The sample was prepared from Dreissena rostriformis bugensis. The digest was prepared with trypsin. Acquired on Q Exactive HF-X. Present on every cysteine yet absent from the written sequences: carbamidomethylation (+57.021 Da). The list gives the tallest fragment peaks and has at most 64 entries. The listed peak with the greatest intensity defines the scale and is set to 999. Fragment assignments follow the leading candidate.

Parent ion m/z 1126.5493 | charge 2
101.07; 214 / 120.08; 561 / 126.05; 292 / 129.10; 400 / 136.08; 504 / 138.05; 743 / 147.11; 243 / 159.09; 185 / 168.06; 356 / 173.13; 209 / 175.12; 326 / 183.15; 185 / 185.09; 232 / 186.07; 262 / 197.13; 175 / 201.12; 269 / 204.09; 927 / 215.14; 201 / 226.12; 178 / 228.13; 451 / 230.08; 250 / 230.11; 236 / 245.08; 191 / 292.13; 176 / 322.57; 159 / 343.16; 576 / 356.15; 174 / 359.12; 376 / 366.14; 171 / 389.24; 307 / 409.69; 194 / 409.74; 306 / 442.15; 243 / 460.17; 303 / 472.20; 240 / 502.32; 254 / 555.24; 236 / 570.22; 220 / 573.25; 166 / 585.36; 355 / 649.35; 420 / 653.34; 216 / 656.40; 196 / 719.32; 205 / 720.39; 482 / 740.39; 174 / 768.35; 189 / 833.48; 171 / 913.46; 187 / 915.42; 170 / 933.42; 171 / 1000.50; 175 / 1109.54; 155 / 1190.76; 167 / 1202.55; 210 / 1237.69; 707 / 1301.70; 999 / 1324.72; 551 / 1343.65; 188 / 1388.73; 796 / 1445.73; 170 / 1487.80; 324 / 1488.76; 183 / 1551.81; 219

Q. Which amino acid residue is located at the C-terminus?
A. Lysine, i.e. K.

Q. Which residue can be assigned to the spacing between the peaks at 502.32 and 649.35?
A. Gap of 147.03 observed, consistent with residue mass 147.04 for methionine (M) with oxidation.

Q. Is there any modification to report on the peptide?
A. Yes, record oxidation on M15.

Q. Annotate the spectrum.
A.
mz,ion
147.11,y1 +K
389.24,y3 +LE
502.32,y4 +I
649.35,y5 +M(+15.99)
720.39,y6 +A
833.48,y7 +L
1301.70,y11
1388.73,y12 +S
1551.81,y13 +Y
228.13,b2 +IN
343.16,b3 +D
472.20,b4 +E
573.25,b5 +T
129.10,y1-18
585.36,y5-64
656.40,y6-64
1487.80,y13-64
555.24,b5-18
356.15,PEE internal
359.12,NDE internal
460.17,NDET internal
101.07,imm Q
136.08,imm Y

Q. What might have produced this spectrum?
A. INDETQYSPEELLAM(+15.99)ILEK
ID confidence: 99%
Also possible: -

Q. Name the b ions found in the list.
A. b2, b3, b4 and b5.

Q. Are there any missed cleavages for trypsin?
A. No site was missed.